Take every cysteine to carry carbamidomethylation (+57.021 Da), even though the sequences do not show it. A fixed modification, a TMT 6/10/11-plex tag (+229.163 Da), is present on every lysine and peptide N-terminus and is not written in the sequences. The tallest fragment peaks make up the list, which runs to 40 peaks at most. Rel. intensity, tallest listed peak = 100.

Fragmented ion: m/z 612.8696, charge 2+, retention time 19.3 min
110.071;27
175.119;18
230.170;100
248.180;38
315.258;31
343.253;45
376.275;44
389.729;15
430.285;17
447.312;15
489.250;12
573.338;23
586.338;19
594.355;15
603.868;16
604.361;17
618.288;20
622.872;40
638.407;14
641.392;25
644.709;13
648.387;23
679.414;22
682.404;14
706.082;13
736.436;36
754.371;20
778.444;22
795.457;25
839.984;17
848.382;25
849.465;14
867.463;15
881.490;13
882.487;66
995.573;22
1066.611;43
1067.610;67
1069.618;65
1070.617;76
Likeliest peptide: ISFSNAK
How sure: firm
Modified residues: only the fixed ones
Theoretical neutral mass: 1223.7280 Da
Mass error: -2.7 ppm
Share of listed intensity explained: 36%
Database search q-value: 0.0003
Protein: mRNA decay factor PAT1 domain-containing protein (CTHT_0037140, G0S7Q2)
Observed mass: 1223.725 Da
Order not shown by the fragments: S4-N5
Annotation: {"cleaved tag": 230.170, "y6": 882.487, "b1": 343.253, "y1": 376.275, "a1": 315.258, "y5": 795.457, "y4": 648.387, "b2": 430.285, "p-NH3 2+": 604.361, "p-H2O 2+": 603.868, "y2": 447.312, "b6": 849.465}

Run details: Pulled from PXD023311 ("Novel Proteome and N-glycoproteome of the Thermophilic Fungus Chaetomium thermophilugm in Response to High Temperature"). Sampled organism(s): Thermochaetoides thermophila. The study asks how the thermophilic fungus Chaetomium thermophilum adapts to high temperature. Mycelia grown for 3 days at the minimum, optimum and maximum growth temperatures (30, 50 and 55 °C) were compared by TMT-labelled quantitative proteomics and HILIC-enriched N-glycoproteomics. Enzyme used for proteolysis: trypsin. The instrument in this experiment was Q Exactive Plus; ions were fragmented by HCD.